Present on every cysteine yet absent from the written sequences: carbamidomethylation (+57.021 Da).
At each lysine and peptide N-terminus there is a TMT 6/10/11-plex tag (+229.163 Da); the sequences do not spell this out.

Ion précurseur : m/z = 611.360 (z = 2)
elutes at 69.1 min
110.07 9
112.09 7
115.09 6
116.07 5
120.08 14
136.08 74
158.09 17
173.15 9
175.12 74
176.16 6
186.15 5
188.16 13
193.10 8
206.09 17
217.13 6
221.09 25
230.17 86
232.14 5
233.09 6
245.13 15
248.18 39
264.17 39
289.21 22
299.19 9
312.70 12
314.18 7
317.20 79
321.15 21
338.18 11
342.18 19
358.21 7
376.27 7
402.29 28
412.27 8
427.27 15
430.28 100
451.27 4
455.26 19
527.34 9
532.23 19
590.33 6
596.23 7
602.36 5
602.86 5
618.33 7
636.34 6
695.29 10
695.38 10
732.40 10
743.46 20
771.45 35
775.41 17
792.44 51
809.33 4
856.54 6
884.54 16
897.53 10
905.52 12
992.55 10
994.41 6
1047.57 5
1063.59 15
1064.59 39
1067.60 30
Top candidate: SLPPFIYR
Estimated confidence: near certain
Modifications: only the fixed ones; Monoisotopic mass: 1220.7120 Da; Share of listed intensity explained: 66%; Bonds covered: 6 of 7; Protein: Zinc finger CCHC domain-containing protein 8 (Zcchc8, Q9CYA6); Residues: 308-315; Organism: Mus musculus; Order taken from the database: P4-F5
Fragment assignments:
175.12  y1
338.18  y2
451.27  y3
695.38  y5
792.44  y6
905.52  y7
317.20  b1
430.28  b2
527.34  b3
771.45  b5
884.54  b6
158.09  y1-NH3
321.15  y2-NH3
775.41  y6-NH3
412.27  b2-H2O
289.21  a1
402.29  a2
743.46  a5
856.54  a6
602.36  precursor-H2O 2+
217.13  PF-CO internal
245.13  PF internal
342.18  PPF internal
358.21  PFI internal
455.26  LPPF internal
618.33  PPFIY internal
112.09  Imm-R-NH3
120.08  Imm-F
136.08  Imm-Y
230.17  intact tag
602.86  precursor-H2O 2+ 13C

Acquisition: Sample species: Mus musculus. The sample: material: CD4+ T cell blasts; extract: streptavidin affinity purification; mixed: p110δ-AviTag vs control pull-down, unstimulated vs TCR-stimulated. For digestion, trypsin was used. Acquired on Q Exactive Plus with HCD.